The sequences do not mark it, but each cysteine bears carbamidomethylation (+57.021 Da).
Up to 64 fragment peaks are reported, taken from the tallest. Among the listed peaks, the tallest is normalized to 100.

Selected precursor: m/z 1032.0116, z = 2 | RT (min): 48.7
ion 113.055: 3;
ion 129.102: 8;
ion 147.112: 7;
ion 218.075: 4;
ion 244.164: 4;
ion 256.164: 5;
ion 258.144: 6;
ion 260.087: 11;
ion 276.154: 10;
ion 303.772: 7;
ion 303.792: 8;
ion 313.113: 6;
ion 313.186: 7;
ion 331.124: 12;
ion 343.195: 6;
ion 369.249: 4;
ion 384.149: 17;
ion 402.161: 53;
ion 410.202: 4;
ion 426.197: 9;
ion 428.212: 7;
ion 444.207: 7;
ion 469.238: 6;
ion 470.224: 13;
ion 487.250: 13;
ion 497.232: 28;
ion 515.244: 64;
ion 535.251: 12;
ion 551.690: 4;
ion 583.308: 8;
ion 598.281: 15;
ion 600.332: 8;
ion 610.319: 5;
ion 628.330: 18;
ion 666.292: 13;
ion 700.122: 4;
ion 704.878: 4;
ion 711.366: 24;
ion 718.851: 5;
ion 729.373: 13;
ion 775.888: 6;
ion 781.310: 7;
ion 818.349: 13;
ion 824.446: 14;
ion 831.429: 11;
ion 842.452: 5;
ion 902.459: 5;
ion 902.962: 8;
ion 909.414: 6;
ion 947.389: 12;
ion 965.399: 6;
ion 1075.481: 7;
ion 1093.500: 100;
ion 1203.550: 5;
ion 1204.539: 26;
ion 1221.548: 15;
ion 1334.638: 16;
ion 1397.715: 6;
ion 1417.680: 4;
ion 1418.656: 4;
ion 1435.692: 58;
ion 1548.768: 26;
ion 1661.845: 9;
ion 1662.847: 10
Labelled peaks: no assignments
Suggested sequence: not identified

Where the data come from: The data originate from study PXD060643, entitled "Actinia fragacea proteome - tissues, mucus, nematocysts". Sample organism: Actinia fragacea. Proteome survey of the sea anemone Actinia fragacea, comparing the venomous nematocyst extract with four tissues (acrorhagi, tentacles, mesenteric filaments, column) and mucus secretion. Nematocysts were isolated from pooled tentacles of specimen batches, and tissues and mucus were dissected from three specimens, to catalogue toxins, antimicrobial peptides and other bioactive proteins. Recorded for this sample: material: nematocysts; extract: SDT buffer protein extract, trypsin digest. The proteins had been digested by trypsin. The peptides were measured on Q Exactive HF.